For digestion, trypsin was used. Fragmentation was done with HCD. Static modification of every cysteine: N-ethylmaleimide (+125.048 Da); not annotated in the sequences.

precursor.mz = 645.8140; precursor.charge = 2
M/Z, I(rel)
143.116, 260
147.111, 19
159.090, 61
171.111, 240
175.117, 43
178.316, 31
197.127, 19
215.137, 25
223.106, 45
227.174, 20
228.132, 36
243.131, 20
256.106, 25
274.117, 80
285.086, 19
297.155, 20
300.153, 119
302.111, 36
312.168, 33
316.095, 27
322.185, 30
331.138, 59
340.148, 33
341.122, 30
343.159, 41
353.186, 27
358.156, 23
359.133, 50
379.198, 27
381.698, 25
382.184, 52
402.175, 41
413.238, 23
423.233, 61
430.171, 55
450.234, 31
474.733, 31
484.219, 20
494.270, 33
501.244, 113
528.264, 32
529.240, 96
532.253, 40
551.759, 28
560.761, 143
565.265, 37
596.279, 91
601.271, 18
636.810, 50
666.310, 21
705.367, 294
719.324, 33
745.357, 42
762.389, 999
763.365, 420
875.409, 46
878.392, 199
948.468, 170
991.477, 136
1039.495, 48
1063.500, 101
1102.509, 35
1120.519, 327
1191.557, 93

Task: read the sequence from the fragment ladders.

The precursor is at m/z 645.8140, its charge is 2+, and its neutral mass is 1289.613 Da.

Reading from the C-terminal end, the y series starts at water plus a proton (19.018):
y1 175.117: +156.099 = R
y2 322.185: +147.068 = F
y3 423.233: +101.048 = T
y4 494.270: +71.037 = A
y6 705.367: +211.097 = a gap that could be N + P
y7 762.389: +57.022 = G
y8 948.468: +186.079 = W
y9 1063.500: +115.032 = a gap consistent with D
y10 1120.519: +57.019 = G
y11 1191.557: +71.038 = A
Delta mass, final y ion to intact peptide (MH+): 99.06 = V

Take a proton (1.007) as the start and read the b series from the N-terminus:
b2 171.111: +170.104 = a gap that could be A + V, or G + L/I
b3 228.132: +57.021 = G
b4 343.159: +115.027 = a gap consistent with D
b5 529.240: +186.081 = W

Together the steps give VAG[gap 115.027]WG[gap 211.097]ATFR, with each open stretch written as its mass.

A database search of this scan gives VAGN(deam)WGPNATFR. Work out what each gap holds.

115.027 Da is N(deam), whose residues add up to 115.027.
211.097 Da is PN, whose residues add up to 211.096.
Its calculated mass is 1289.615 Da, and the precursor gives 1289.613.

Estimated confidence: high
Fragment matches: 143.116: a2, 159.090: imm(W), 171.111: b2, 175.117: y1, 228.132: b3, 274.117: internal-N(deam)W-CO, 302.111: internal-N(deam)W, 322.185: y2, 343.159: b4, 353.186: y6++, 359.133: internal-GN(deam)W, 381.698: y7++, 423.233: y3, 430.171: internal-AGN(deam)W, 474.733: y8++, 494.270: y4, 501.244: a5, 529.240: b5, 532.253: y9++, 551.759: y10-H2O++, 560.761: y10++, 596.279: y11++, 636.810: prec-H2O++, 705.367: y6, 745.357: y7-NH3, 762.389: y7, 948.468: y8, 1063.500: y9, 1102.509: y10-H2O, 1120.519: y10, 1191.557: y11